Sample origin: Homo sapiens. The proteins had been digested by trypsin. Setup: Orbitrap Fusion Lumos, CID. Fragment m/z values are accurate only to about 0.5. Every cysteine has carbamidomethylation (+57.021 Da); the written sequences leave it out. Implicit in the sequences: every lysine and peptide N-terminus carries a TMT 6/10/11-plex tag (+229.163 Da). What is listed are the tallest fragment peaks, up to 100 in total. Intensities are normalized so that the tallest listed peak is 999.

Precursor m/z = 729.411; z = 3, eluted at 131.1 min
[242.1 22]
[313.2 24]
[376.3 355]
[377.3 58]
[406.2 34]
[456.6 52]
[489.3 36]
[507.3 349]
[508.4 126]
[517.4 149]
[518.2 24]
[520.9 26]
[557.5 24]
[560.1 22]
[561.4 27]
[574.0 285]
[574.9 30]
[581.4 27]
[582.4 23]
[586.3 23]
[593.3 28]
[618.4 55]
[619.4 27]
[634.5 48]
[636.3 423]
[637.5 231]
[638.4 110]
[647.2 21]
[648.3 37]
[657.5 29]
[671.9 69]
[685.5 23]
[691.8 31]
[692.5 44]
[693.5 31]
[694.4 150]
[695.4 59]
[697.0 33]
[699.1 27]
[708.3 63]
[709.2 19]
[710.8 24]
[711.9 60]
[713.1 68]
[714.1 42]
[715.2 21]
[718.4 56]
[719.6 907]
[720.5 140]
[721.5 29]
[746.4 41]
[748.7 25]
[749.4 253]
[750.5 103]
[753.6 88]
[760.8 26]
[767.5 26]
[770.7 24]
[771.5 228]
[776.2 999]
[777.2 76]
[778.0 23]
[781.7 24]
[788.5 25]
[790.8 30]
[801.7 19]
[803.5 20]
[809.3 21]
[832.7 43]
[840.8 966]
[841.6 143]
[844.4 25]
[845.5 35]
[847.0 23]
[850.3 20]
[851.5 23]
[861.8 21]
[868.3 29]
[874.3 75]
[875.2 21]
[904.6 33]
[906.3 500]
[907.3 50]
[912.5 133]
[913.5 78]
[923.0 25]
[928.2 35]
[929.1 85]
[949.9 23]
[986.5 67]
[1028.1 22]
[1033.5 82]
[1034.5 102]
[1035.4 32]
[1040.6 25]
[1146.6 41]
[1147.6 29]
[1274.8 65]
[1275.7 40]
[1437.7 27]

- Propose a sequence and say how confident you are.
  SIYTPLELQYIEMK [0.99]

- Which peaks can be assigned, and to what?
  y1: 376.3
y2: 507.3
y3: 636.3
y4: 749.4
y5: 912.5
y6: 1040.6
b3: 593.3
b4: 694.4
b6: 904.6
b7: 1033.5
b7²⁺: 517.4
b8: 1146.6
b8²⁺: 574.0
b9: 1274.8
b10: 1437.7
b10²⁺: 719.6
b11²⁺: 776.2
b12²⁺: 840.8
b13²⁺: 906.3
y2-H2O: 489.3
y3-H2O: 618.4
y1 M+1: 377.3
y2 M+1: 508.4
y3 M+1: 637.5
b4 M+1: 695.4
y4 M+1: 750.5
y5 M+1: 913.5
b8 M+1: 1147.6
b9 M+1: 1275.7

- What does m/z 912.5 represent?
  m/z 912.5 is labelled y5, which refers to the last 5 residues (YIEMK), charge 1+.

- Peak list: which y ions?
  y1, y2, y3, y4, y5 and y6.

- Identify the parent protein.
  DNA mismatch repair protein Msh3 (MSH3, P20585), residues 227 to 240.

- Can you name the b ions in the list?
  b3, b4, b6, b7, b8, b9, b10, b11, b12 and b13.